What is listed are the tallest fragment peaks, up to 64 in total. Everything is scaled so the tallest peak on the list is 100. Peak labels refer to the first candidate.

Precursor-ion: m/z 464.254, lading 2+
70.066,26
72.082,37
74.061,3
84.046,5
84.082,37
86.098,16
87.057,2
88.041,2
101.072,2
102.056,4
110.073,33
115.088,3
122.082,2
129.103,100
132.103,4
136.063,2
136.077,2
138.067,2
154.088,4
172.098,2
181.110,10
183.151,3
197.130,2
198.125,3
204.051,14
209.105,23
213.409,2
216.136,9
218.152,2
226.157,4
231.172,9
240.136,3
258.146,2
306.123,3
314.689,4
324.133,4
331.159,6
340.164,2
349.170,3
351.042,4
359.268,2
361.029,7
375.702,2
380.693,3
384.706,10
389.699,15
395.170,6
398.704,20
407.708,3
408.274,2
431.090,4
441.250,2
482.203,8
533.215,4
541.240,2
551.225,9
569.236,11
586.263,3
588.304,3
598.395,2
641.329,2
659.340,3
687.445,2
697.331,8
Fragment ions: 132.103 = y1, 231.172 = y2, 359.268 = y3, 209.105 = b2, 324.133 = b3, 395.170 = b4, 482.203 = b5, 569.236 = b6, 697.331 = b7, 349.170 = b7^2+, 398.704 = b8^2+, 306.123 = b3-18, 551.225 = b6-18, 340.164 = b7-18^2+, 389.699 = b8-18^2+, 181.110 = a2, 541.240 = a6, 198.125 = SK-18 internal, 216.136 = SK internal, 72.082 = imm V, 84.082 = imm K-17, 86.098 = imm L/I, 88.041 = imm D, 110.073 = imm H
Possible identities:
1) HADASSKVL, confident, 99%
Chemical formula: C39H66N12O14
Monoisotopic mass: 926.4821 Da
Cleavages seen: 7 of 8
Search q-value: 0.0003
Protein: DNA polymerase lambda (POLL, Q9UGP5)
Protein positions: 17-25
Species: Homo sapiens
Measured neutral mass: 926.493 Da

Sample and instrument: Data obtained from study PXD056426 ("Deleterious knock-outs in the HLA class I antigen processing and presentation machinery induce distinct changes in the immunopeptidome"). The sample material stems from Homo sapiens. Sample details: strain: HAP1; material: cultured cells; extract: HLA class I immunopeptides (W6/32 immunoprecipitation). Take into account that no protease digestion was applied to these peptides. The instrument was Q Exactive HF, and the fragmentation method was HCD.